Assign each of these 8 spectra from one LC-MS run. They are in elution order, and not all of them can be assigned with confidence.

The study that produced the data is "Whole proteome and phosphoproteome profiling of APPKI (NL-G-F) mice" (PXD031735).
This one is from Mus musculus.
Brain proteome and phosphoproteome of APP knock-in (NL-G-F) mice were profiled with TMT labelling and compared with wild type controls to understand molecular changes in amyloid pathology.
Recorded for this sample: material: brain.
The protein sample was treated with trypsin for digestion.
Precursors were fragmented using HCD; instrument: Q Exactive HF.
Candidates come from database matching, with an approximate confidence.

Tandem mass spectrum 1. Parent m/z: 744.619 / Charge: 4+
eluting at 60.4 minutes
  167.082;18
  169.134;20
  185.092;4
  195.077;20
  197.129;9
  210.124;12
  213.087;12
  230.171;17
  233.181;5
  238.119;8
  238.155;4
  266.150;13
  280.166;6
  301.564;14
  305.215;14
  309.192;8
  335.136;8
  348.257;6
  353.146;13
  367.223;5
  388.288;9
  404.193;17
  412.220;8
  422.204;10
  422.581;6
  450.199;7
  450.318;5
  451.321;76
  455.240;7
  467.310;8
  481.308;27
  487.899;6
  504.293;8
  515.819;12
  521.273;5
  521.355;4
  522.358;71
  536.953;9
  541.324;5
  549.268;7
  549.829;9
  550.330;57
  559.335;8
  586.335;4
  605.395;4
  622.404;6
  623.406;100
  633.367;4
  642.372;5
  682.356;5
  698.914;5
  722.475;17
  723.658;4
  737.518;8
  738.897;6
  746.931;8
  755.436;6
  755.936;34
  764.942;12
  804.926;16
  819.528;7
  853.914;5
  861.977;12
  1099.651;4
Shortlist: {"(tmtpro)-K(tmtpro)SHS(ph)SPS(ph)LNPDAS(ph)PVTAK(tmtpro)": "low, 60%", "(tmtpro)-K(tmtpro)SHSS(ph)PS(ph)LNPDAS(ph)PVTAK(tmtpro)": "very low, 25%", "(tmtpro)-K(tmtpro)SHS(ph)S(ph)PSLNPDAS(ph)PVTAK(tmtpro)": "very low, 10%"}
Peak annotations (top candidate):
  167.082;18 <internal-SP-H2O>
  169.134;20 <internal-PV-CO>
  185.092;4 <internal-SP>
  195.077;20 <unassigned>
  197.129;9 <internal-PV>
  210.124;12 <unassigned>
  213.087;12 <internal-PD>
  230.171;17 <unassigned>
  233.181;5 <unassigned>
  238.119;8 <unassigned>
  238.155;4 <unassigned>
  266.150;13 <unassigned>
  280.166;6 <unassigned>
  301.564;14 <unassigned>
  305.215;14 <cleaved tag>
  309.192;8 <unassigned>
  335.136;8 <unassigned>
  348.257;6 <unassigned>
  353.146;13 <unassigned>
  367.223;5 <unassigned>
  388.288;9 <unassigned>
  404.193;17 <unassigned>
  412.220;8 <unassigned>
  422.204;10 <unassigned>
  422.581;6 <unassigned>
  450.199;7 <unassigned>
  450.318;5 <unassigned>
  451.321;76 <y1>
  455.240;7 <unassigned>
  467.310;8 <unassigned>
  481.308;27 <b3++>
  487.899;6 <unassigned>
  504.293;8 <unassigned>
  515.819;12 <b4-H3PO4++>
  521.273;5 <unassigned>
  521.355;4 <unassigned>
  522.358;71 <y2>
  536.953;9 <unassigned>
  541.324;5 <unassigned>
  549.268;7 <unassigned>
  549.829;9 <unassigned>
  550.330;57 <unassigned>
  559.335;8 <b5-H3PO4++>
  586.335;4 <y9-H3PO4++>
  605.395;4 <y3-H2O>
  622.404;6 <unassigned>
  623.406;100 <y3>
  633.367;4 <unassigned>
  642.372;5 <unassigned>
  682.356;5 <unassigned>
  698.914;5 <unassigned>
  722.475;17 <y4>
  723.658;4 <unassigned>
  737.518;8 <b1>
  738.897;6 <unassigned>
  746.931;8 <unassigned>
  755.436;6 <unassigned>
  755.936;34 <unassigned>
  764.942;12 <unassigned>
  804.926;16 <b9-H3PO4++>
  819.528;7 <y5>
  853.914;5 <b9++>
  861.977;12 <unassigned>
  1099.651;4 <unassigned>

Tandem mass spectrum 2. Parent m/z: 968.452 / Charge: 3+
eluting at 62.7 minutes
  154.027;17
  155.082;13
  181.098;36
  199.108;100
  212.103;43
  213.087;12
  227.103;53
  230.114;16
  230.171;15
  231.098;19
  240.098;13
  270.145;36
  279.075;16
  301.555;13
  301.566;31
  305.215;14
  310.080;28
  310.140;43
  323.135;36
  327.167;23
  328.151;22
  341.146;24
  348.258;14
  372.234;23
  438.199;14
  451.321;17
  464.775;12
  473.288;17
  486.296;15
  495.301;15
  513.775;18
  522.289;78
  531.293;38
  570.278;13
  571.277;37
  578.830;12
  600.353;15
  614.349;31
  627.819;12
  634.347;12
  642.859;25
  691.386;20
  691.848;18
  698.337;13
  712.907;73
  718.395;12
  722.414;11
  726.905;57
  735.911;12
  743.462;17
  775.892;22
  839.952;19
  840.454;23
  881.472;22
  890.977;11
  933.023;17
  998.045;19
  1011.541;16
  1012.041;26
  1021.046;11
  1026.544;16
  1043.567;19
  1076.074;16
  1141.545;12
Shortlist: {"(tmtpro)-RRGS(ph)GQDLAGPAPETLEQTEGAT(ph)P picked at isotope +1": "high, 98%"}
Peak annotations:
  154.027;17 <unassigned>
  155.082;13 <unassigned>
  181.098;36 <unassigned>
  199.108;100 <y2-H3PO4>
  212.103;43 <unassigned>
  213.087;12 <unassigned>
  227.103;53 <unassigned>
  230.114;16 <unassigned>
  230.171;15 <unassigned>
  231.098;19 <unassigned>
  240.098;13 <unassigned>
  270.145;36 <y3-H3PO4>
  279.075;16 <y2-H2O>
  301.555;13 <unassigned>
  301.566;31 <unassigned>
  305.215;14 <cleaved tag>
  310.080;28 <internal-GAT(ph)>
  310.140;43 <internal-PET-H2O>
  323.135;36 <unassigned>
  327.167;23 <y4-H3PO4>
  328.151;22 <internal-PET>
  341.146;24 <unassigned>
  348.258;14 <unassigned>
  372.234;23 <b4-H3PO4++>
  438.199;14 <unassigned>
  451.321;17 <unassigned>
  464.775;12 <b6-H3PO4++>
  473.288;17 <unassigned>
  486.296;15 <unassigned>
  495.301;15 <unassigned>
  513.775;18 <unassigned>
  522.289;78 <b7-H3PO4++>
  531.293;38 <unassigned>
  570.278;13 <internal-PETLE>
  571.277;37 <b7++>
  578.830;12 <b8-H3PO4++>
  600.353;15 <unassigned>
  614.349;31 <b9-H3PO4++>
  627.819;12 <b8++>
  634.347;12 <unassigned>
  642.859;25 <b10-H3PO4++>
  691.386;20 <b11-H3PO4++>
  691.848;18 <b10++>
  698.337;13 <internal-PETLEQ>
  712.907;73 <unassigned>
  718.395;12 <unassigned>
  722.414;11 <unassigned>
  726.905;57 <b12-H3PO4++>
  735.911;12 <unassigned>
  743.462;17 <b4-H3PO4>
  775.892;22 <b12++>
  839.952;19 <b14-H3PO4++>
  840.454;23 <b14-H3PO4++ isotope>
  881.472;22 <unassigned>
  890.977;11 <unassigned>
  933.023;17 <unassigned>
  998.045;19 <unassigned>
  1011.541;16 <b17-H3PO4++>
  1012.041;26 <b17-H3PO4++ isotope>
  1021.046;11 <unassigned>
  1026.544;16 <unassigned>
  1043.567;19 <b7-H3PO4>
  1076.074;16 <unassigned>
  1141.545;12 <b7>

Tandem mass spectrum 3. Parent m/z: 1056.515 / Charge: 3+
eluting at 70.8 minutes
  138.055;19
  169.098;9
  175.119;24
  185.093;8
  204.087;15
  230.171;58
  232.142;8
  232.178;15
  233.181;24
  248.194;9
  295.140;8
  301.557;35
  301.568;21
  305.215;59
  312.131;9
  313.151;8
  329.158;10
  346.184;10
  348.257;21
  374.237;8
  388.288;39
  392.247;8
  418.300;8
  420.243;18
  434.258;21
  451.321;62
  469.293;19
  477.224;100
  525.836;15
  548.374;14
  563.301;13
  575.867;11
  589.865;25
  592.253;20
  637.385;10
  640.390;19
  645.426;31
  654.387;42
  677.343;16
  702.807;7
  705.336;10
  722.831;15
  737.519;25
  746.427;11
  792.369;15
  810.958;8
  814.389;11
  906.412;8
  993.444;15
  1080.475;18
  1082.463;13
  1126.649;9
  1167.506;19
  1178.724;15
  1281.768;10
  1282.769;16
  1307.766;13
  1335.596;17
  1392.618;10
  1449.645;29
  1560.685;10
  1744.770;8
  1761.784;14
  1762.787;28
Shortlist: {"(tmtpro)-K(tmtpro)MS(ph)LQEPSQGGPASSSNSLDMNGR picked at isotope +1": "high, 99%"}
Peak annotations:
  138.055;19 <unassigned>
  169.098;9 <internal-PA>
  175.119;24 <y1>
  185.093;8 <internal-PS>
  204.087;15 <unassigned>
  230.171;58 <unassigned>
  232.142;8 <y2>
  232.178;15 <unassigned>
  233.181;24 <unassigned>
  248.194;9 <unassigned>
  295.140;8 <internal-PSQ-H2O>
  301.557;35 <unassigned>
  301.568;21 <unassigned>
  305.215;59 <cleaved tag>
  312.131;9 <unassigned>
  313.151;8 <internal-PSQ>
  329.158;10 <y3-NH3>
  346.184;10 <y3>
  348.257;21 <unassigned>
  374.237;8 <unassigned>
  388.288;39 <unassigned>
  392.247;8 <unassigned>
  418.300;8 <unassigned>
  420.243;18 <unassigned>
  434.258;21 <unassigned>
  451.321;62 <unassigned>
  469.293;19 <b3-H3PO4++>
  477.224;100 <y4>
  525.836;15 <b4-H3PO4++>
  548.374;14 <unassigned>
  563.301;13 <unassigned>
  575.867;11 <unassigned>
  589.865;25 <b5-H3PO4++>
  592.253;20 <y5>
  637.385;10 <unassigned>
  640.390;19 <unassigned>
  645.426;31 <unassigned>
  654.387;42 <b6-H3PO4++>
  677.343;16 <unassigned>
  702.807;7 <unassigned>
  705.336;10 <y6>
  722.831;15 <unassigned>
  737.519;25 <b1>
  746.427;11 <b8-H3PO4++>
  792.369;15 <y7>
  810.958;8 <unassigned>
  814.389;11 <unassigned>
  906.412;8 <y8>
  993.444;15 <y9>
  1080.475;18 <y10>
  1082.463;13 <unassigned>
  1126.649;9 <unassigned>
  1167.506;19 <y11>
  1178.724;15 <b5-H3PO4>
  1281.768;10 <unassigned>
  1282.769;16 <unassigned>
  1307.766;13 <b6-H3PO4>
  1335.596;17 <y13>
  1392.618;10 <y14>
  1449.645;29 <y15>
  1560.685;10 <y16-NH3>
  1744.770;8 <y18-NH3>
  1761.784;14 <y18>
  1762.787;28 <y18 isotope>

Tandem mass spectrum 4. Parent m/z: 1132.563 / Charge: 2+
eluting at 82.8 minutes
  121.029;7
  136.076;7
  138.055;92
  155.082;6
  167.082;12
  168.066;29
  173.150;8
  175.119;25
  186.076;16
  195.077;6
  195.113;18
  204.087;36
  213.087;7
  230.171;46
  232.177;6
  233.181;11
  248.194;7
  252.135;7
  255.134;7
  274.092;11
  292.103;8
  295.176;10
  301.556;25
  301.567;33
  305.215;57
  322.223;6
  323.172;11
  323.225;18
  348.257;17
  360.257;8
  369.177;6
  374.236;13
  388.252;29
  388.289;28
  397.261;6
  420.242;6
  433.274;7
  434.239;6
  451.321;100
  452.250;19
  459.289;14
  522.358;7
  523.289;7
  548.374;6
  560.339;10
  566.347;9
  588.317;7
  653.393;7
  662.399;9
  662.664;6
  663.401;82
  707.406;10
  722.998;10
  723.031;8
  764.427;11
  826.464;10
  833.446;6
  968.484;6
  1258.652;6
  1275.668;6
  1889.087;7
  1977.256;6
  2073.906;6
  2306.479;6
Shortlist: {"(tmtpro)-M(ox)AT(ph)FGSAGSINYPDK(tmtpro) picked at isotope +1": "very low, 30%", "(tmtpro)-M(ox)ATFGS(ph)AGSINYPDK(tmtpro) picked at isotope +1": "very low, 25%", "(tmtpro)-M(ox)ATFGSAGS(ph)INYPDK(tmtpro) picked at isotope +1": "very low, 20%", "something unlisted": "very low, 25%"}
Peak annotations (top candidate):
  121.029;7 <unassigned>
  136.076;7 <Imm-Y>
  138.055;92 <unassigned>
  155.082;6 <unassigned>
  167.082;12 <unassigned>
  168.066;29 <unassigned>
  173.150;8 <unassigned>
  175.119;25 <unassigned>
  186.076;16 <unassigned>
  195.077;6 <unassigned>
  195.113;18 <unassigned>
  204.087;36 <unassigned>
  213.087;7 <unassigned>
  230.171;46 <unassigned>
  232.177;6 <unassigned>
  233.181;11 <unassigned>
  248.194;7 <unassigned>
  252.135;7 <unassigned>
  255.134;7 <unassigned>
  274.092;11 <unassigned>
  292.103;8 <unassigned>
  295.176;10 <unassigned>
  301.556;25 <unassigned>
  301.567;33 <unassigned>
  305.215;57 <cleaved tag>
  322.223;6 <unassigned>
  323.172;11 <unassigned>
  323.225;18 <unassigned>
  348.257;17 <unassigned>
  360.257;8 <unassigned>
  369.177;6 <unassigned>
  374.236;13 <unassigned>
  388.252;29 <unassigned>
  388.289;28 <unassigned>
  397.261;6 <unassigned>
  420.242;6 <unassigned>
  433.274;7 <unassigned>
  434.239;6 <unassigned>
  451.321;100 <y1>
  452.250;19 <b1>
  459.289;14 <b2-CH4SO>
  522.358;7 <unassigned>
  523.289;7 <b2>
  548.374;6 <unassigned>
  560.339;10 <unassigned>
  566.347;9 <y2>
  588.317;7 <unassigned>
  653.393;7 <unassigned>
  662.399;9 <unassigned>
  662.664;6 <unassigned>
  663.401;82 <y3>
  707.406;10 <unassigned>
  722.998;10 <unassigned>
  723.031;8 <unassigned>
  764.427;11 <unassigned>
  826.464;10 <y4>
  833.446;6 <unassigned>
  968.484;6 <b7-H3PO4>
  1258.652;6 <unassigned>
  1275.668;6 <unassigned>
  1889.087;7 <unassigned>
  1977.256;6 <unassigned>
  2073.906;6 <unassigned>
  2306.479;6 <unassigned>

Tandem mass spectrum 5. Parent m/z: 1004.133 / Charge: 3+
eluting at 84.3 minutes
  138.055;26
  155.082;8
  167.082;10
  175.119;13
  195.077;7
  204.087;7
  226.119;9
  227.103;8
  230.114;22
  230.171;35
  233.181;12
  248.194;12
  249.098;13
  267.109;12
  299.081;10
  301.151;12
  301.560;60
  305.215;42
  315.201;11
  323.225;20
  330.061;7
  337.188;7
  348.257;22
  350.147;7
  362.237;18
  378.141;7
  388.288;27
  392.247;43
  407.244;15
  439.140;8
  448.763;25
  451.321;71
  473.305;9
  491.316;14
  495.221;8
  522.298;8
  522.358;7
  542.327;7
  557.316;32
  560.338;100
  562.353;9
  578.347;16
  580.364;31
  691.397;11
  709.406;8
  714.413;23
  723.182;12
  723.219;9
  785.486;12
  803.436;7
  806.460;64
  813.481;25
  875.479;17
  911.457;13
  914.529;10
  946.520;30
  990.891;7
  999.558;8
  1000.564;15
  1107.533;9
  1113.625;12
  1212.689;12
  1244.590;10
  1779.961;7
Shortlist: {"[+304.2071]-SVS[+79.9663]PGVTQAVVEEHC[+58.0055]AS[+79.9663]PEEK[+304.2071] picked at isotope +1": "fairly high, 90%"}
Peak annotations:
  138.055;26 <unassigned>
  155.082;8 <internal-PG>
  167.082;10 <unassigned>
  175.119;13 <unassigned>
  195.077;7 <unassigned>
  204.087;7 <unassigned>
  226.119;9 <unassigned>
  227.103;8 <internal-PE>
  230.114;22 <internal-TQ>
  230.171;35 <unassigned>
  233.181;12 <unassigned>
  248.194;12 <unassigned>
  249.098;13 <internal-EH-H2O>
  267.109;12 <internal-EH>
  299.081;10 <internal-HC[+58.0055]>
  301.151;12 <internal-TQA>
  301.560;60 <unassigned>
  305.215;42 <cleaved tag>
  315.201;11 <unassigned>
  323.225;20 <unassigned>
  330.061;7 <unassigned>
  337.188;7 <unassigned>
  348.257;22 <unassigned>
  350.147;7 <unassigned>
  362.237;18 <unassigned>
  378.141;7 <unassigned>
  388.288;27 <unassigned>
  392.247;43 <b1>
  407.244;15 <unassigned>
  439.140;8 <unassigned>
  448.763;25 <unassigned>
  451.321;71 <y1>
  473.305;9 <b2-H2O>
  491.316;14 <b2>
  495.221;8 <internal-VEEH>
  522.298;8 <unassigned>
  522.358;7 <unassigned>
  542.327;7 <unassigned>
  557.316;32 <unassigned>
  560.338;100 <b3-H3PO4>
  562.353;9 <y2-H2O>
  578.347;16 <unassigned>
  580.364;31 <y2>
  691.397;11 <y3-H2O>
  709.406;8 <y3>
  714.413;23 <b5-H3PO4>
  723.182;12 <unassigned>
  723.219;9 <unassigned>
  785.486;12 <unassigned>
  803.436;7 <unassigned>
  806.460;64 <y4>
  813.481;25 <b6-H3PO4>
  875.479;17 <y5-H3PO4>
  911.457;13 <b6>
  914.529;10 <b7-H3PO4>
  946.520;30 <y6-H3PO4>
  990.891;7 <unassigned>
  999.558;8 <unassigned>
  1000.564;15 <unassigned>
  1107.533;9 <y7-H3PO4>
  1113.625;12 <b9-H3PO4>
  1212.689;12 <b10-H3PO4>
  1244.590;10 <y8-H3PO4>
  1779.961;7 <unassigned>

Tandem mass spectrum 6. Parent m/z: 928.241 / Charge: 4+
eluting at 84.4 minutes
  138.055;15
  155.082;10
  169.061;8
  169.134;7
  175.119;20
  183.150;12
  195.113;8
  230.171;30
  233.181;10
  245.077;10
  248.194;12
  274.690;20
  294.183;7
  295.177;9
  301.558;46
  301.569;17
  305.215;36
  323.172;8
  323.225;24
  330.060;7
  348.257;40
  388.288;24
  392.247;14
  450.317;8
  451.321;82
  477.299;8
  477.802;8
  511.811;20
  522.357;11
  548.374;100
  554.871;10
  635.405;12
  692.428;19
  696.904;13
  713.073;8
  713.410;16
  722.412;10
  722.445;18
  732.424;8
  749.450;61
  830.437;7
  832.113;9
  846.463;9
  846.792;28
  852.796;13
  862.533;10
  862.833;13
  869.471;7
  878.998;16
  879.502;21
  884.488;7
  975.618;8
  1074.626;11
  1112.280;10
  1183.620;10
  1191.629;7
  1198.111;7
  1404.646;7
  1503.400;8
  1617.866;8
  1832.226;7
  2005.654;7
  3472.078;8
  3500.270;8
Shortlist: {"(tmtpro)-SK(tmtpro)ES(ph)LQEAGK(tmtpro)S(ph)DANTDLIGGSPK(tmtpro) picked at isotope +1": "medium, 65%", "(tmtpro)-SK(tmtpro)ES(ph)LQEAGK(tmtpro)SDANT(ph)DLIGGSPK(tmtpro) picked at isotope +1": "very low, 30%"}
Peak annotations (top candidate):
  138.055;15 <unassigned>
  155.082;10 <unassigned>
  169.061;8 <unassigned>
  169.134;7 <unassigned>
  175.119;20 <unassigned>
  183.150;12 <unassigned>
  195.113;8 <unassigned>
  230.171;30 <unassigned>
  233.181;10 <unassigned>
  245.077;10 <unassigned>
  248.194;12 <unassigned>
  274.690;20 <y2++>
  294.183;7 <unassigned>
  295.177;9 <unassigned>
  301.558;46 <unassigned>
  301.569;17 <unassigned>
  305.215;36 <cleaved tag>
  323.172;8 <unassigned>
  323.225;24 <unassigned>
  330.060;7 <unassigned>
  348.257;40 <unassigned>
  388.288;24 <unassigned>
  392.247;14 <b1>
  450.317;8 <unassigned>
  451.321;82 <y1>
  477.299;8 <b3++>
  477.802;8 <b3++ isotope>
  511.811;20 <b4-H3PO4++>
  522.357;11 <unassigned>
  548.374;100 <y2>
  554.871;10 <unassigned>
  635.405;12 <y3>
  692.428;19 <y4>
  696.904;13 <b7-H3PO4++>
  713.073;8 <unassigned>
  713.410;16 <unassigned>
  722.412;10 <unassigned>
  722.445;18 <unassigned>
  732.424;8 <y5-NH3>
  749.450;61 <y5>
  830.437;7 <unassigned>
  832.113;9 <unassigned>
  846.463;9 <unassigned>
  846.792;28 <unassigned>
  852.796;13 <unassigned>
  862.533;10 <y6>
  862.833;13 <unassigned>
  869.471;7 <unassigned>
  878.998;16 <unassigned>
  879.502;21 <unassigned>
  884.488;7 <unassigned>
  975.618;8 <y7>
  1074.626;11 <unassigned>
  1112.280;10 <unassigned>
  1183.620;10 <unassigned>
  1191.629;7 <unassigned>
  1198.111;7 <unassigned>
  1404.646;7 <unassigned>
  1503.400;8 <unassigned>
  1617.866;8 <unassigned>
  1832.226;7 <unassigned>
  2005.654;7 <unassigned>
  3472.078;8 <unassigned>
  3500.270;8 <unassigned>

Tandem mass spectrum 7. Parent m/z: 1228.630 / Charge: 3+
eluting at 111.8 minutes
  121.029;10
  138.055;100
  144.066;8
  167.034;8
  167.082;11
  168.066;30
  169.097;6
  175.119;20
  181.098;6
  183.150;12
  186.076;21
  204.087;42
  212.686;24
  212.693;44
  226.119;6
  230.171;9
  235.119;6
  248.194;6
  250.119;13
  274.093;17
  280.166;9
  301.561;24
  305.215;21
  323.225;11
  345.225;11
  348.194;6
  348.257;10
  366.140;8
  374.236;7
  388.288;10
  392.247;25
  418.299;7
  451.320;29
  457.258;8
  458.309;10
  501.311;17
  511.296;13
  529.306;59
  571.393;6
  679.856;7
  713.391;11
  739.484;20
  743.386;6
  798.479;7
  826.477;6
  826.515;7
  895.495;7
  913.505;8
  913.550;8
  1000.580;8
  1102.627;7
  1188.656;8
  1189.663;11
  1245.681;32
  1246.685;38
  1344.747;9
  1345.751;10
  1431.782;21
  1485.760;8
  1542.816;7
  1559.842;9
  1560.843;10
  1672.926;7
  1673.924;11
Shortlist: {"(tmtpro)-SHPSLSTTNQQM(ox)S(ph)PIIQSVGSTSSSPALLGIR picked at isotope +2": "high, 98%"}
Peak annotations:
  121.029;10 <unassigned>
  138.055;100 <unassigned>
  144.066;8 <unassigned>
  167.034;8 <unassigned>
  167.082;11 <unassigned>
  168.066;30 <unassigned>
  169.097;6 <unassigned>
  175.119;20 <y1>
  181.098;6 <unassigned>
  183.150;12 <unassigned>
  186.076;21 <unassigned>
  204.087;42 <unassigned>
  212.686;24 <unassigned>
  212.693;44 <unassigned>
  226.119;6 <unassigned>
  230.171;9 <unassigned>
  235.119;6 <unassigned>
  248.194;6 <unassigned>
  250.119;13 <unassigned>
  274.093;17 <unassigned>
  280.166;9 <unassigned>
  301.561;24 <unassigned>
  305.215;21 <cleaved tag>
  323.225;11 <unassigned>
  345.225;11 <y3>
  348.194;6 <b4-H2O++>
  348.257;10 <unassigned>
  366.140;8 <unassigned>
  374.236;7 <unassigned>
  388.288;10 <unassigned>
  392.247;25 <b1>
  418.299;7 <unassigned>
  451.320;29 <unassigned>
  457.258;8 <b6++>
  458.309;10 <y4>
  501.311;17 <a2>
  511.296;13 <b2-H2O>
  529.306;59 <b2>
  571.393;6 <y5>
  679.856;7 <unassigned>
  713.391;11 <b4>
  739.484;20 <y7>
  743.386;6 <b11++>
  798.479;7 <a5>
  826.477;6 <b5>
  826.515;7 <y8>
  895.495;7 <b6-H2O>
  913.505;8 <b6>
  913.550;8 <y9>
  1000.580;8 <y10>
  1102.627;7 <unassigned>
  1188.656;8 <y12>
  1189.663;11 <y12 isotope>
  1245.681;32 <y13>
  1246.685;38 <y13 isotope>
  1344.747;9 <y14>
  1345.751;10 <y14 isotope>
  1431.782;21 <y15>
  1485.760;8 <b11>
  1542.816;7 <y16-NH3>
  1559.842;9 <y16>
  1560.843;10 <y16 isotope>
  1672.926;7 <y17>
  1673.924;11 <y17 isotope>

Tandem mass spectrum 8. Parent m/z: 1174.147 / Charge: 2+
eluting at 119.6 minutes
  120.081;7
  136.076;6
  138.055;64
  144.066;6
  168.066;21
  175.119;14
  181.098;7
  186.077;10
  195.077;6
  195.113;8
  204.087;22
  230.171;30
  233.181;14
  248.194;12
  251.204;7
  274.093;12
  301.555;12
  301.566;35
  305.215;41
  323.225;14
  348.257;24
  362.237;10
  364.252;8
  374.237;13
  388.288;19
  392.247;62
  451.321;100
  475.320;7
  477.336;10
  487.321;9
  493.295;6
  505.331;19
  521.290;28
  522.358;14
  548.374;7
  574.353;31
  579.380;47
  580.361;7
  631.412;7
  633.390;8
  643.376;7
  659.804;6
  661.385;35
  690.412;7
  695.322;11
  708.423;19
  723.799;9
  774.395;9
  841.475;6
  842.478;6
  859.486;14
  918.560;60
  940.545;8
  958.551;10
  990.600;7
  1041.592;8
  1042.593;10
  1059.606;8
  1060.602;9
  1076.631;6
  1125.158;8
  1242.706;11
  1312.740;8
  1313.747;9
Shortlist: {"(tmtpro)-SLS(ph)SPTVTLSAPLEGAK(tmtpro) picked at isotope +1": "low, 50%", "(tmtpro)-SLSS(ph)PTVTLSAPLEGAK(tmtpro) picked at isotope +1": "low, 40%"}
Peak annotations (top candidate):
  120.081;7 <unassigned>
  136.076;6 <unassigned>
  138.055;64 <unassigned>
  144.066;6 <unassigned>
  168.066;21 <unassigned>
  175.119;14 <unassigned>
  181.098;7 <unassigned>
  186.077;10 <unassigned>
  195.077;6 <unassigned>
  195.113;8 <unassigned>
  204.087;22 <unassigned>
  230.171;30 <unassigned>
  233.181;14 <unassigned>
  248.194;12 <unassigned>
  251.204;7 <unassigned>
  274.093;12 <unassigned>
  301.555;12 <unassigned>
  301.566;35 <unassigned>
  305.215;41 <cleaved tag>
  323.225;14 <unassigned>
  348.257;24 <unassigned>
  362.237;10 <unassigned>
  364.252;8 <a1>
  374.237;13 <unassigned>
  388.288;19 <unassigned>
  392.247;62 <b1>
  451.321;100 <y1>
  475.320;7 <unassigned>
  477.336;10 <a2>
  487.321;9 <b2-H2O>
  493.295;6 <unassigned>
  505.331;19 <b2>
  521.290;28 <unassigned>
  522.358;14 <y2>
  548.374;7 <unassigned>
  574.353;31 <b3-H3PO4>
  579.380;47 <y3>
  580.361;7 <unassigned>
  631.412;7 <unassigned>
  633.390;8 <unassigned>
  643.376;7 <unassigned>
  659.804;6 <unassigned>
  661.385;35 <b4-H3PO4>
  690.412;7 <y4-H2O>
  695.322;11 <unassigned>
  708.423;19 <y4>
  723.799;9 <unassigned>
  774.395;9 <unassigned>
  841.475;6 <unassigned>
  842.478;6 <unassigned>
  859.486;14 <b6-H3PO4>
  918.560;60 <y6>
  940.545;8 <unassigned>
  958.551;10 <b7-H3PO4>
  990.600;7 <unassigned>
  1041.592;8 <unassigned>
  1042.593;10 <unassigned>
  1059.606;8 <b8-H3PO4>
  1060.602;9 <b8-H3PO4 isotope>
  1076.631;6 <y8>
  1125.158;8 <unassigned>
  1242.706;11 <unassigned>
  1312.740;8 <unassigned>
  1313.747;9 <unassigned>